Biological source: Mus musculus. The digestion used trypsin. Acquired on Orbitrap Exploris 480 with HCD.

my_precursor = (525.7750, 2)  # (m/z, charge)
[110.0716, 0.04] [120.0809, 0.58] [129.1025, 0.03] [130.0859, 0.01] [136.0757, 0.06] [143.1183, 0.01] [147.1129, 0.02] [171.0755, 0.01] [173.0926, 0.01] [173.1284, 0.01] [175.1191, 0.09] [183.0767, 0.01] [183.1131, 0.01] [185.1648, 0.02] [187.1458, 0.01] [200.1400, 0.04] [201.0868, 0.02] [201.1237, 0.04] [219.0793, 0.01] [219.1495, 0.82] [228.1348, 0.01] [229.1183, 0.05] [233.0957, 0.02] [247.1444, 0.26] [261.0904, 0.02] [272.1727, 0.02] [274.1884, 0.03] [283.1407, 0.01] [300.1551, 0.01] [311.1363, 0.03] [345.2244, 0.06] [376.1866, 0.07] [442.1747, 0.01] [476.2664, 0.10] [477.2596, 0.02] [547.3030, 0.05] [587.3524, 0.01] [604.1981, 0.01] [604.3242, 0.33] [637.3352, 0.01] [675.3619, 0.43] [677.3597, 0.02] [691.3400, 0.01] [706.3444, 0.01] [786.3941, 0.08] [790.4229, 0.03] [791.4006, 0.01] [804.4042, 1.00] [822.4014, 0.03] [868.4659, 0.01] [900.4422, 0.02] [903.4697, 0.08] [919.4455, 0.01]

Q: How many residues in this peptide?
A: 10 amino acid residues.

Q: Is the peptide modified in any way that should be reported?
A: No reportable modification.

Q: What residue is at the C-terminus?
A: That is arginine (R).

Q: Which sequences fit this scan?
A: FVEAGAMAVR, confident, 99%

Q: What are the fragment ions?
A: 804.4042 y8, 219.1495 a2, 120.0809 imm F, 675.3619 y7, 604.3242 y6, 247.1444 b2, 476.2664 y4, 175.1191 y1, 786.3941 y8-H2O, 903.4697 y9, 376.1866 b3, 345.2244 y3, 547.3030 y5, 229.1183 internal VE, 201.1237 internal VE-CO, 274.1884 y2, 201.0868 internal EA, 183.0767 internal EA-H2O, 300.1551 internal VEA, 173.0926 internal EA-CO

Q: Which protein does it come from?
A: T-complex protein 1 subunit alpha (Tcp1, P11983), residues 300 to 309; the same sequence is also encoded elsewhere (other genes: 1).